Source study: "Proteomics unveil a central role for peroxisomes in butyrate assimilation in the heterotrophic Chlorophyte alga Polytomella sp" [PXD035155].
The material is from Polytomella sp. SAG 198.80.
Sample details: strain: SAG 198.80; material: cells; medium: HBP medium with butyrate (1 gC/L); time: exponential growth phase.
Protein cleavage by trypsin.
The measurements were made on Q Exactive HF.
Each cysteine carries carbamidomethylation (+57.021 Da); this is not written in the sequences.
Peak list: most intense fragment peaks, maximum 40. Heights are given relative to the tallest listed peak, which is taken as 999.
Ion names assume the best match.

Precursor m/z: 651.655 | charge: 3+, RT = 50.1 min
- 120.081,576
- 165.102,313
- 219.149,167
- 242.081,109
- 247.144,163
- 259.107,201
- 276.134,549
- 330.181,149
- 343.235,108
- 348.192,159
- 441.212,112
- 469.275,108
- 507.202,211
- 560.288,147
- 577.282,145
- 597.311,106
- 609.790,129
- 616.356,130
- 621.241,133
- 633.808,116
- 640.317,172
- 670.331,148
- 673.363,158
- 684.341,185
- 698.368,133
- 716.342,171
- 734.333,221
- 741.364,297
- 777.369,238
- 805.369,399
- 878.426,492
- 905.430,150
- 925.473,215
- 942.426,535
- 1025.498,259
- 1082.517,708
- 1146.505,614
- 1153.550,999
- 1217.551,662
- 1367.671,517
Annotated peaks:
immonium F: 120.081
b2-NH3: 259.107
b2: 276.134
internal-FVT-H2O: 330.181
internal-FVT: 348.192
y4: 507.202
y5: 621.241
y6-CH4SO: 670.331
y13-CH4SO^2: 684.341
y13^2: 716.342
y6: 734.333
y7-CH4SO: 741.364
y7: 805.369
y8-CH4SO: 878.426
y8: 942.426
y9-CH4SO: 1025.498
y10-CH4SO: 1082.517
y10: 1146.505
y11-CH4SO: 1153.550
y11: 1217.551
Call: FQFVTLAGFHALNHGM(ox)F (confidence 0.98)
PTMs: oxidation on M16 | Molecular formula: C93H129N23O22S | Calculated mass: 1951.9403 Da | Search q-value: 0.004 | Protein match: Isocitrate lyase (PPAR00522_LOCUS6381, A0A7S0YDB3) | Position in protein: 105-121 | Peptide ends: one end was not made by the enzyme | Order taken from the database: F1-Q2, F3-V4, T5-L6, G8-F9, H14-F17